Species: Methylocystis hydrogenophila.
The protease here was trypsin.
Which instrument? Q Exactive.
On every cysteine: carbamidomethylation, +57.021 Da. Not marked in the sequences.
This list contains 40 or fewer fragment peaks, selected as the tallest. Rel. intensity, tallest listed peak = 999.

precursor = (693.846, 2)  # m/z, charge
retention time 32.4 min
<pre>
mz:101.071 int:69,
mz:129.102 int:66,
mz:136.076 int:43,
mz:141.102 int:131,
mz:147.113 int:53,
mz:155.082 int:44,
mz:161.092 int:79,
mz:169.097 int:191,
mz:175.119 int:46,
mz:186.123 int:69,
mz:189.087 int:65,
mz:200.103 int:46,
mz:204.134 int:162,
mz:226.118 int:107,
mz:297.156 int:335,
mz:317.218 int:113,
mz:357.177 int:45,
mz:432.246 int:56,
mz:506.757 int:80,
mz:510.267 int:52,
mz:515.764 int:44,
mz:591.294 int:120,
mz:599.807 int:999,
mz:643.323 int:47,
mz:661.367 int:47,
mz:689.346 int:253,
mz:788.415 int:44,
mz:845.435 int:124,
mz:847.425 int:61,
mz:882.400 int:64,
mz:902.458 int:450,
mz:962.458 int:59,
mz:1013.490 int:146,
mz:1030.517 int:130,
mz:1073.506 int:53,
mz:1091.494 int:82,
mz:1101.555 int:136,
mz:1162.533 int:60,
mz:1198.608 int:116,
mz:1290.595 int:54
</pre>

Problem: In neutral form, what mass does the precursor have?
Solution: In daltons, 1385.677, from (m/z − 1.00728) × 2.

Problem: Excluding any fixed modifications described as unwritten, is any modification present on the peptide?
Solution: No, none.

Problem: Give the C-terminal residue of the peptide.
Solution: Lysine [K].

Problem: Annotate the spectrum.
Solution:
y13++: 599.807
y10: 902.458
internal PAQ: 297.156
y7: 689.346
internal PA: 169.097
y2: 204.134
y11-NH3: 1013.490
y12: 1101.555
internal PA-CO: 141.102
y11: 1030.517
y9: 845.435
y13-NH3++: 591.294
y13: 1198.608
y3: 317.218
y11-H2O++: 506.757
a2: 161.092
y2-H2O: 186.123
imm Q: 101.071
y1-H2O: 129.102
b2: 189.087
y4: 432.246
y1: 147.113
internal PAQGGV: 510.267
y14++: 643.323
internal AQ: 200.103
b4: 357.177
y8: 788.415
y11++: 515.764

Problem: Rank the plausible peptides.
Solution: TSPAQGGVGAEDIGK
P(correct): 99%
Other contenders: none close